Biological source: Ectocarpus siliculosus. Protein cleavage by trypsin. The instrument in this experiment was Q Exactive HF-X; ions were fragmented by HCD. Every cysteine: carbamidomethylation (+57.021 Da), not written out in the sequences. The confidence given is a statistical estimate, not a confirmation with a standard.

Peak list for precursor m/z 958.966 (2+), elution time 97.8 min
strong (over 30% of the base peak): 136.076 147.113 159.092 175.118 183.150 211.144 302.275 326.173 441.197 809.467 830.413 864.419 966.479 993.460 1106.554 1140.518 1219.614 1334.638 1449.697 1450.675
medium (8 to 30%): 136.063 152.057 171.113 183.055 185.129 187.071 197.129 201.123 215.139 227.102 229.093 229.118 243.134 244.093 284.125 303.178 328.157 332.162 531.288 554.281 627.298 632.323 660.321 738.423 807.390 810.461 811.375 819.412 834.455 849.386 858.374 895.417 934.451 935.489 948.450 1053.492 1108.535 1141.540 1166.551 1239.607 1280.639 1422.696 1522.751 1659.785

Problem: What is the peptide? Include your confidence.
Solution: AGEPLDDLLEGFEEVQR, 99%

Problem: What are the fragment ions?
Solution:
* 175.118 = y1+
* 284.125 = int GEP
* 303.178 = y2+
* 441.197 = int PLDD
* 531.288 = y4+
* 554.281 = int PLDDL
* 660.321 = y5+
* 807.390 = y6+
* 811.375 = b8+
* 830.413 = y14++
* 864.419 = y7+
* 993.460 = y8+
* 1053.492 = b10+
* 1106.554 = y9+
* 1219.614 = y10+
* 1239.607 = b12-H2O+
* 1334.638 = y11+
* 1449.697 = y12+

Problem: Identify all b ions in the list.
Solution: b8 and b10.

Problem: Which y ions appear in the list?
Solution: y1, y2, y4, y5, y6, y7, y8, y9, y10, y11, y12 and y14.